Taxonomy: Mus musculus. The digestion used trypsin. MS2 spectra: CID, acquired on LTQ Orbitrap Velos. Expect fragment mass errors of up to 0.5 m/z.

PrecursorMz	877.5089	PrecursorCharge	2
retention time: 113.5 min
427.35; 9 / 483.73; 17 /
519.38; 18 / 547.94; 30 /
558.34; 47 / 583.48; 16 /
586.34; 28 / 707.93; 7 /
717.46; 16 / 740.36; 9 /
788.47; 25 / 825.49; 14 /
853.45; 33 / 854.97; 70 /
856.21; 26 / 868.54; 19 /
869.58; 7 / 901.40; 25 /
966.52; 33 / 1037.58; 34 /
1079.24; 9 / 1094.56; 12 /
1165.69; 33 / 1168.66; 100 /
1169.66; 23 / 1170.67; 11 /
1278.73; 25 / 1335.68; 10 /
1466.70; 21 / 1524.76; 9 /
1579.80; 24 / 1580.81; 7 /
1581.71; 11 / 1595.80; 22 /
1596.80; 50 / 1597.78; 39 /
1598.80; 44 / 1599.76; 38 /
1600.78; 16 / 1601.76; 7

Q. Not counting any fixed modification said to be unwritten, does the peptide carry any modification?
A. Yes, it bears N-ethylmaleimide on C1 and a TMT 6/10/11-plex tag on K2.

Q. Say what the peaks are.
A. y7 (717.46), y8 (788.47), y9 (901.40), y12 (1168.66), b2 (586.34), b4 (740.36), b5 (853.45), b6 (966.52), b7 (1037.58), b7 2+ (519.38), b8 (1094.56), b8 2+ (547.94), b9 (1165.69), b9 2+ (583.48), b10 (1278.73), b11 (1335.68), b12 (1466.70), b13 (1579.80), a2 (558.34), a5 (825.49), p-H2O 2+ (868.54), y12 M+1 (1169.66), b13 M+1 (1580.81)

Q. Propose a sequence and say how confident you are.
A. C[Nethylmaleimide]K[TMT6plex]PGLLAGALGMLR
ID confidence: 0.99
Alternative assignments: nothing close

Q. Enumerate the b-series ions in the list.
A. b2, b4, b5, b6, b7, b8, b9, b10, b11, b12 and b13.